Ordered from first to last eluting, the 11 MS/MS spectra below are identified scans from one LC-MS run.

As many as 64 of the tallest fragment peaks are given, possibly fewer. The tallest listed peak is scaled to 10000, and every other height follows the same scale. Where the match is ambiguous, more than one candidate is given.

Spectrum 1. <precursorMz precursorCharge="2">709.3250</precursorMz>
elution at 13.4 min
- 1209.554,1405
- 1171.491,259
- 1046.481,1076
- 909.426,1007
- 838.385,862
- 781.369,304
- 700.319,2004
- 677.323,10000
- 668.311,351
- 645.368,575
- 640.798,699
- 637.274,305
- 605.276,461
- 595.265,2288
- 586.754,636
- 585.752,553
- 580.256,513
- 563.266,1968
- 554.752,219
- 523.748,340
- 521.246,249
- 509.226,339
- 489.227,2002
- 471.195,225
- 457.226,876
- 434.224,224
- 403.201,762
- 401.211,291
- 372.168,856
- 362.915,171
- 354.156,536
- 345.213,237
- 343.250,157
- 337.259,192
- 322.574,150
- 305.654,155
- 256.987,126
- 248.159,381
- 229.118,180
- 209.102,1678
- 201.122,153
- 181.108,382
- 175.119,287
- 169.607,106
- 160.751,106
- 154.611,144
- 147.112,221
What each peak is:
- 147.112: y1 +K
- 248.159: y2 +T
- 434.224: y4 +GE
- 781.369: y7 +PYS
- 838.385: y8 +G
- 909.426: y9 +A
- 1046.481: y10 +H
- 523.748: y10^2
- 1209.554: y11 +Y
- 605.276: y11^2
- 640.798: y12^2 +A
- 209.102: b2 +HA
- 372.168: b3 +Y
- 509.226: b4 +H
- 580.256: b5 +A
- 637.274: b6 +G
- 585.752: b11^2
- 354.156: b3-18
- 181.108: a2
- 700.319: p-18^2
Candidates, best first:
1) HAYHAGPYSGETK (confidence 99%)
Neutral mass: 1416.635 Da | Stretches of unproven order: P7-S9, G10-E11

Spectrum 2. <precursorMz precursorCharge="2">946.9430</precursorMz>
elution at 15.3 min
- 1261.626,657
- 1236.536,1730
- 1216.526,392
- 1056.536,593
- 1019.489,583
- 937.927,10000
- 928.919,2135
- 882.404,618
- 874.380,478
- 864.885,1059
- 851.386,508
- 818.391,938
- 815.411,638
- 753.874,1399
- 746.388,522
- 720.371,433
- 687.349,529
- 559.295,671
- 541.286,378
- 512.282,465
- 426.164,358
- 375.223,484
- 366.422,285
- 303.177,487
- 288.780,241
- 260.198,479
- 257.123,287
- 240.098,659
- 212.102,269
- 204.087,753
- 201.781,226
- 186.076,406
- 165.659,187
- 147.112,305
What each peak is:
- 147.112: y1 +K
- 260.198: y2 +L
- 375.223: y3 +D
- 512.282: y4 +H
- 1019.489: y8
- 1261.626: y10 +LE
- 753.874: y13^2 +GST
- 818.391: y14^2 +E
- 882.404: y15^2 +Q
- 874.380: b8
- 240.098: b2-18
- 426.164: b4-18
- 1236.536: b11-17
- 864.885: b15-18^2
- 937.927: p-18^2
Candidates, best first:
1) EQEGSTLENQHQHDLK (confidence 99%)
Neutral mass: 1891.871 Da | Stretches of unproven order: G4-T6, L7-E8, N9-Q12

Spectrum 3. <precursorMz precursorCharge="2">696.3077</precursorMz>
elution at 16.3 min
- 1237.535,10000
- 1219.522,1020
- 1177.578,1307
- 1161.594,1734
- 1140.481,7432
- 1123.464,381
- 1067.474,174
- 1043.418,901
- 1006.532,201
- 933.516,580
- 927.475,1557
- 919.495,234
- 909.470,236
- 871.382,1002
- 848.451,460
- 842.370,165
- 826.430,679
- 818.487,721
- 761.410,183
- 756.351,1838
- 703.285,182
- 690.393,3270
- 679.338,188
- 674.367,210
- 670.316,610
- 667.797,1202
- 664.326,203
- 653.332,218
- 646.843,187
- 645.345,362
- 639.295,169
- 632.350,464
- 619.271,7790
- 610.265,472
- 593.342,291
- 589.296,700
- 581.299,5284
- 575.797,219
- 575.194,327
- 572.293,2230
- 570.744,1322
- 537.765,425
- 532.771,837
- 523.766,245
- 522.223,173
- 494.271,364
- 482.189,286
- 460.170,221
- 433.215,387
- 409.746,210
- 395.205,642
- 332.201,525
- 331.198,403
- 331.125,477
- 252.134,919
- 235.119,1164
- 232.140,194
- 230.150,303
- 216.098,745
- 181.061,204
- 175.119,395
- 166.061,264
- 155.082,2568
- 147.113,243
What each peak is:
- 175.119: y1 +R
- 433.215: y4 +GSN
- 756.351: y6 +HW
- 871.382: y7 +D
- 522.223: y9^2 +GD
- 1140.481: y10 +P
- 570.744: y10^2
- 1237.535: y11 +P
- 619.271: y11^2
- 667.797: y12^2 +P
- 155.082: b2 +GP
- 252.134: b3 +P
- 1123.464: y10-17
- 1219.522: y11-18
- 610.265: y11-18^2
- 482.189: int(PPGDD)
Candidates, best first:
1) GPPPGDDHWGSNR (confidence 99%)
Neutral mass: 1390.601 Da | Stretches of unproven order: G5-D6, H8-W9, G10-N12
Apparently also in the isolation window: SQDEDKPVVYGR/2 at m/z 696.84, with b2 216.098, y2 232.140, b3 331.125, y3 395.205, b4 460.170, y4 494.271, b5 575.194, y5 593.342, y6 690.393, b6 703.285, y7 818.487, y8 933.516, y10 1177.578

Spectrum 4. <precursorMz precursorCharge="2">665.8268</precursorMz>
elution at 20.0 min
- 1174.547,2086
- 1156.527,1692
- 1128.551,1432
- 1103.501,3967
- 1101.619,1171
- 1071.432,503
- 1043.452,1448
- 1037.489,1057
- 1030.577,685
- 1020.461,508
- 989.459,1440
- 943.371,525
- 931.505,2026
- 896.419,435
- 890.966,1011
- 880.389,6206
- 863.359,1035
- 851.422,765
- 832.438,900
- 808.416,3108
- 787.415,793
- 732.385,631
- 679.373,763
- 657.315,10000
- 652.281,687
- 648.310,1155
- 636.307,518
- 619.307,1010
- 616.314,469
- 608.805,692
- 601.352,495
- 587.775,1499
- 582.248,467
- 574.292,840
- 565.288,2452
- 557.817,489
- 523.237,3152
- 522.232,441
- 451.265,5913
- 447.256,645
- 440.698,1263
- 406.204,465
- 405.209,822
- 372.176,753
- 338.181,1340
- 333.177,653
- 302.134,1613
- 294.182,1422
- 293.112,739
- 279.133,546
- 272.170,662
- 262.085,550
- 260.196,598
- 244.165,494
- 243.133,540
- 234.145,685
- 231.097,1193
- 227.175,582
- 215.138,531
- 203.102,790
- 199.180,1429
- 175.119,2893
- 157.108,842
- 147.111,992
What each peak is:
- 175.119: y1 +R
- 451.265: y3 +YI
- 679.373: y5 +ID
- 808.416: y6 +E
- 1037.489: y8 +ND
- 1174.547: y9 +H
- 587.775: y9^2
- 523.237: b4
- 652.281: b5 +E
- 880.389: b7 +ID
- 440.698: b7^2
- 1043.452: b8 +Y
- 522.232: b8^2
- 1156.527: b9 +I
- 157.108: y1-18
- 1020.461: y8-17
- 863.359: b7-17
- 657.315: p-17^2
- 215.138: int(EI-28)
- 243.133: int(EI)
Candidates, best first:
1) RHNDEIDYIR (confidence 99%)
Neutral mass: 1329.639 Da | Stretches of unproven order: N3-D4, I6-D7

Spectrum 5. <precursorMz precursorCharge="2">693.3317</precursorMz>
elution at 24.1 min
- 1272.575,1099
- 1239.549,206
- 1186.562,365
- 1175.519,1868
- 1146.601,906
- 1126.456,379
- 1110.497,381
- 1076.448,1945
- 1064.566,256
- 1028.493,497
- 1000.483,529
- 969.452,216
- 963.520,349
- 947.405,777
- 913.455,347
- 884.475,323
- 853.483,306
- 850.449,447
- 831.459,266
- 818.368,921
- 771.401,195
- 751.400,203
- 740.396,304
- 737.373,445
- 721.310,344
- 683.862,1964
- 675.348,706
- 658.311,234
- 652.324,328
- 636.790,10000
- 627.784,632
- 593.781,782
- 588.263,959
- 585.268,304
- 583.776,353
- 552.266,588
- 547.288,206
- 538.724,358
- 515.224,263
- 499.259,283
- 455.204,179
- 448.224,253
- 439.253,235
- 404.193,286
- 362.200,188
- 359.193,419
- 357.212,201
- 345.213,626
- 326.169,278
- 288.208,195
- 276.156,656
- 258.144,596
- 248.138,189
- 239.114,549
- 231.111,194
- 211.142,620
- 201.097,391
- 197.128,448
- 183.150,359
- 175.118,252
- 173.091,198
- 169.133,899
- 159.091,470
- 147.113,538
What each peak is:
- 147.113: y1 +K
- 276.156: y2 +E
- 552.266: y4 +FE
- 818.368: y6 +HE
- 947.405: y7 +E
- 1076.448: y8 +E
- 538.724: y8^2
- 1175.519: y9 +V
- 588.263: y9^2
- 1272.575: y10 +P
- 636.790: y10^2
- 211.142: b2 +IP
- 439.253: b4 +VE
- 1110.497: b9
- 1239.549: b10 +E
- 258.144: y2-18
- 627.784: y10-18^2
- 183.150: a2
- 169.133: int(PV-28)
- 197.128: int(PV)
- 326.169: int(PVE)
- 721.310: int(PVEEHE)
Candidates, best first:
1) IPVEEHEFEEK (confidence 99%)
Neutral mass: 1384.649 Da | Stretches of unproven order: H6-E7, F8-E9

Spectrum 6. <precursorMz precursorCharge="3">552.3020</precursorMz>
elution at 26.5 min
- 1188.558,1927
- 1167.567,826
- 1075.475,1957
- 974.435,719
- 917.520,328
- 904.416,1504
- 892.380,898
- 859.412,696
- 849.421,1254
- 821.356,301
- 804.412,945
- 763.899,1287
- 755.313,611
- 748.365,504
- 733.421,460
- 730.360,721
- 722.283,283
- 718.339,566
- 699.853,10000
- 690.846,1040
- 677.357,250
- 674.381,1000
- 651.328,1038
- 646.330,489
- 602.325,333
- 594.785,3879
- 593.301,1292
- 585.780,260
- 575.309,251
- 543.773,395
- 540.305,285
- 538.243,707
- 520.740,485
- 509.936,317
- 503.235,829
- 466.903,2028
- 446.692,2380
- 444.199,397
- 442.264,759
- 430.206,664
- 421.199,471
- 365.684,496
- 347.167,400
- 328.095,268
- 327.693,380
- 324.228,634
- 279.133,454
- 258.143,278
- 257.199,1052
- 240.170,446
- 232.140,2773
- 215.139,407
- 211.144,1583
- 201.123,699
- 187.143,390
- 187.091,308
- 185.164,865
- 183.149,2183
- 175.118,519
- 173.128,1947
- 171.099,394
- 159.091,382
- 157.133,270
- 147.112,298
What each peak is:
- 175.118: y1 +R
- 232.140: y2 +G
- 347.167: y3 +D
- 593.301: y5 +FV
- 730.360: y6 +H
- 365.684: y6^2
- 859.412: y7 +E
- 430.206: y7^2
- 974.435: y8 +D
- 1075.475: y9 +T
- 538.243: y9^2
- 1188.558: y10 +L
- 594.785: y10^2
- 651.328: y11^2 +I
- 699.853: y12^2 +P
- 466.903: y12^3
- 763.899: y13^2 +K
- 257.199: b2 +KK
- 421.199: y7-18^2
- 585.780: y10-18^2
- 690.846: y12-18^2
- 240.170: b2-17
- 183.149: int(PI-28)
- 187.143: int(LT-28)
- 211.144: int(PI)
- 215.139: int(LT)
- 324.228: int(PIL)
- 540.305: int(PILTD)
Candidates, best first:
1) KKPILTDEHFVDGR (confidence 99%)
Neutral mass: 1653.884 Da | Stretches of unproven order: F10-V11

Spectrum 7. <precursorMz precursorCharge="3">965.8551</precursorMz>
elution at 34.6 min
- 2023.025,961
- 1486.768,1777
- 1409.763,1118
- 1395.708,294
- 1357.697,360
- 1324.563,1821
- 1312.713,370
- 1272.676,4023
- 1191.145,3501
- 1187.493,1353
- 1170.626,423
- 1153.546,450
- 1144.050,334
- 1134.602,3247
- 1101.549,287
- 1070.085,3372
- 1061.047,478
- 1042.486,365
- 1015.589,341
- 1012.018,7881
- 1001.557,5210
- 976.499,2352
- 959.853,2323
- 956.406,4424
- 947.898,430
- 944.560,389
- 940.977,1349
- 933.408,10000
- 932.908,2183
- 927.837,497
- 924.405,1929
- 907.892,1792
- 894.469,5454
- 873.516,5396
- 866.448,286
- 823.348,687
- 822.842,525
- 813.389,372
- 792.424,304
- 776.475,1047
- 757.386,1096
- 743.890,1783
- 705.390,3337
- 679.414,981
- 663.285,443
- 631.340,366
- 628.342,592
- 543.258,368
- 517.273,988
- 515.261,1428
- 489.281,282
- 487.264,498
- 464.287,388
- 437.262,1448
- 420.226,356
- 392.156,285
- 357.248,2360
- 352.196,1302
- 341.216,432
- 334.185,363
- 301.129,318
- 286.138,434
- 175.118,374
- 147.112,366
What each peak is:
- 147.112: y1 +K
- 357.248: y3 +PL
- 679.414: y6 +PPQ
- 873.516: y8 +PP
- 437.262: y8^2
- 944.560: y9 +A
- 1015.589: y10 +A
- 1312.713: y13 +PAE
- 1409.763: y14 +P
- 705.390: y14^2
- 1001.557: y19^2
- 1070.085: y20^2 +H
- 1134.602: y21^2 +E
- 1191.145: y22^2 +I
- 1272.676: y23^2 +Y
- 894.469: y24^3 +H
- 352.196: b3 +LTH
- 515.261: b4 +Y
- 628.342: b5 +I
- 757.386: b6 +E
- 1486.768: b12
- 743.890: b12^2
- 792.424: b13^2 +P
- 940.977: b16^2 +PAE
- 976.499: b17^2 +A
- 2023.025: b18 +A
- 1012.018: b18^2
- 334.185: b3-18
- 487.264: a4
- 959.853: p-18^3
- 301.129: int(HY)
- 517.273: int(PPPPQ)
Candidates, best first:
1) LTHYIEHPRPIEPPAEAAPPPPQPLK (confidence 99%)
Neutral mass: 2894.543 Da | Stretches of unproven order: L1-T2, P8-E12, P14-E16, P21-Q23, P24-L25

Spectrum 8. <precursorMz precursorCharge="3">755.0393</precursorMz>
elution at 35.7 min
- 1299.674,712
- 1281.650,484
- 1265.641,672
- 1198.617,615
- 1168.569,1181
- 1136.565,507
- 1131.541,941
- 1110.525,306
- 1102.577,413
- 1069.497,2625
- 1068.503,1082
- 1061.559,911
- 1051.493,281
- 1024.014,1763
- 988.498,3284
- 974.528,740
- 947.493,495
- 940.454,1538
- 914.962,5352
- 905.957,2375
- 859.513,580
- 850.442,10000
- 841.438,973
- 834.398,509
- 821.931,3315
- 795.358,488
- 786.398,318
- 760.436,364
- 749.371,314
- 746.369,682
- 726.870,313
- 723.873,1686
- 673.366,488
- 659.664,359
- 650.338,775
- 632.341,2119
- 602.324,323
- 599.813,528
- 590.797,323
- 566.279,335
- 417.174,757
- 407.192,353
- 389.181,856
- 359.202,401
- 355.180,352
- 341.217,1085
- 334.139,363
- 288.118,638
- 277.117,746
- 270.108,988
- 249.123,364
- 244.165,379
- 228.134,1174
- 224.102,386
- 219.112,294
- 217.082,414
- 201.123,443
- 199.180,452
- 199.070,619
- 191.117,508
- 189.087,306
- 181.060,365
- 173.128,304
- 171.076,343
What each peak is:
- 632.341: y6
- 760.436: y7 +K
- 859.513: y8 +V
- 974.528: y9 +D
- 1061.559: y10 +S
- 1198.617: y11 +H
- 599.813: y11^2
- 1299.674: y12 +T
- 650.338: y12^2
- 723.873: y13^2 +F
- 821.931: y15^2 +PV
- 850.442: y16^2 +G
- 914.962: y17^2 +E
- 988.498: y18^2 +F
- 1024.014: y19^2 +A
- 217.082: b2 +ES
- 288.118: b3 +A
- 1281.650: y12-18
- 841.438: y16-18^2
- 905.957: y17-18^2
- 199.070: b2-18
- 270.108: b3-18
- 417.174: b4-18
- 189.087: a2
- 173.128: int(VT-28)
- 191.117: int(AF-28)
- 201.123: int(VT)
- 219.112: int(AF)
- 249.123: int(FT)
- 277.117: int(FE)
- 334.139: int(FEG)
- 389.181: int(GMVT)
Candidates, best first:
1) ESAFEGPVFTHSDVKPGMVTK (confidence 99%)
Neutral mass: 2262.096 Da | Stretches of unproven order: E1-S2, P7-V8, P16-K21

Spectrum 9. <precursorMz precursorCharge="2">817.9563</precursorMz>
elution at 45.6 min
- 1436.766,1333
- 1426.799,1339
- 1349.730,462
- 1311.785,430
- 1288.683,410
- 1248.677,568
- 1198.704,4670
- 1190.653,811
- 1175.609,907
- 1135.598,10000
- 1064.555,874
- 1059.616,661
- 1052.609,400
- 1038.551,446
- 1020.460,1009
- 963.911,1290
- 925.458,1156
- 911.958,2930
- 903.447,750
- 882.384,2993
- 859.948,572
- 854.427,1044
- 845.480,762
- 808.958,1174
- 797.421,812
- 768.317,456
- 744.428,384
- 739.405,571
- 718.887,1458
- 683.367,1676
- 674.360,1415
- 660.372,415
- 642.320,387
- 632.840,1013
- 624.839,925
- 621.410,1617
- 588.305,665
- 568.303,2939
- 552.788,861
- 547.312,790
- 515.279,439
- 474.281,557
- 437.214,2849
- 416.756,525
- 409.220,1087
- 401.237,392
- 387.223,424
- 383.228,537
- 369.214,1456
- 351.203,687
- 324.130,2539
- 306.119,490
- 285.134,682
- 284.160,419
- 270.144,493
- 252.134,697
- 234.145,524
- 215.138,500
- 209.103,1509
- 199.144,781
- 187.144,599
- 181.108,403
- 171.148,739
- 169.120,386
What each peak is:
- 234.145: y2 +SK
- 1198.704: y11
- 1311.785: y12 +I
- 209.103: b2 +HA
- 324.130: b3 +D
- 437.214: b4 +I
- 552.788: b10^2
- 1175.609: b11 +A
- 588.305: b11^2
- 1288.683: b12 +L
- 306.119: b3-18
- 181.108: a2
- 409.220: a4
- 808.958: p-18^2
Candidates, best first:
1) HADIPITNLEALLSK (confidence 99%)
Neutral mass: 1633.898 Da | Stretches of unproven order: H1-A2, P5-E10, S14-K15

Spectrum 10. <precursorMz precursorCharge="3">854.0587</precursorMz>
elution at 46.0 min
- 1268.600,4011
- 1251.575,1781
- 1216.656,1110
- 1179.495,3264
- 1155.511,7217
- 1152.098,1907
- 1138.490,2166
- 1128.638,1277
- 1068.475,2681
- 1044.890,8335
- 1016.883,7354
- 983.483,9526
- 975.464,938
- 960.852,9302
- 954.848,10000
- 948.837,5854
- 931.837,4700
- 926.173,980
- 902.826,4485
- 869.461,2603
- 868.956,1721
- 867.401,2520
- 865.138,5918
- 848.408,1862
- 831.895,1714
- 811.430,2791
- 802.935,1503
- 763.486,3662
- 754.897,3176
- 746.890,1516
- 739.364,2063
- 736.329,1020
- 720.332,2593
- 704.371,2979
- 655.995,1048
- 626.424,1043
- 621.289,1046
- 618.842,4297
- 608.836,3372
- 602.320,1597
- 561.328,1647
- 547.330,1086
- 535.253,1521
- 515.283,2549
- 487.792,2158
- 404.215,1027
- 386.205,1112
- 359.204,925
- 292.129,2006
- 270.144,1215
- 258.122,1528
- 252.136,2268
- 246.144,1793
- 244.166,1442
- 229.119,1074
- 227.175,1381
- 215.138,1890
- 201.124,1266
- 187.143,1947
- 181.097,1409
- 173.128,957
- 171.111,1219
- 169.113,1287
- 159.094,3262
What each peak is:
- 404.215: y3 +QEK
- 535.253: y4 +M
- 720.332: y6 +NA
- 867.401: y7 +F
- 1068.475: y9 +NS
- 1155.511: y10 +S
- 1268.600: y11 +L
- 292.129: b2 +YQ
- 621.289: b5 +SEI
- 1179.495: b9
- 386.205: y3-18
- 1138.490: y10-17
- 1251.575: y11-17
- 159.094: Imm-W
Candidates, best first:
1) YQSEIDQWEILSNSFNAMQEK (confidence 99%)
Neutral mass: 2559.154 Da | Stretches of unproven order: Y1-Q2, S3-I5, D6-E9, N13-S14, N16-A17, Q19-K21

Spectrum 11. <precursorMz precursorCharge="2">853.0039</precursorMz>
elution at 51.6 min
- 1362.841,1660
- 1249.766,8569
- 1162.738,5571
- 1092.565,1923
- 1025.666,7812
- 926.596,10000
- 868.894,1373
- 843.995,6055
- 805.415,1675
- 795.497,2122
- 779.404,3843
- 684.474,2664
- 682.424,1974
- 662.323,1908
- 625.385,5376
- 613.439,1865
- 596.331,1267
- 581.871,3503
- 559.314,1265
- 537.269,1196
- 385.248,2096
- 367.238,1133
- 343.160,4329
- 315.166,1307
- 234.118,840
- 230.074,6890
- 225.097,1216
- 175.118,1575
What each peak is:
- 175.118: y1 +R
- 613.439: y5
- 684.474: y6 +A
- 926.596: y8 +LE
- 1025.666: y9 +V
- 1162.738: y10 +H
- 581.871: y10^2
- 1249.766: y11 +S
- 625.385: y11^2
- 1362.841: y12 +L
- 795.497: y14^2 +NL
- 230.074: b2 +DN
- 343.160: b3 +L
- 779.404: b7
- 1092.565: b10 +LEA
- 662.323: b6-18
- 315.166: a3
- 843.995: p-18^2
- 225.097: int(SH)
Candidates, best first:
1) DNLLSHVLEALIVIR (confidence 99%)
Neutral mass: 1703.993 Da | Stretches of unproven order: L8-E9, L11-I14

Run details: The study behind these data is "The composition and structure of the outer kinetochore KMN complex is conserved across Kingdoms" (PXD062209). Biological source: Arabidopsis thaliana. Sample details: material: cell suspension culture; extract: GSrhino affinity purification, on-bead digest. Proteolysis: trypsin. The measurements were made on Q Exactive.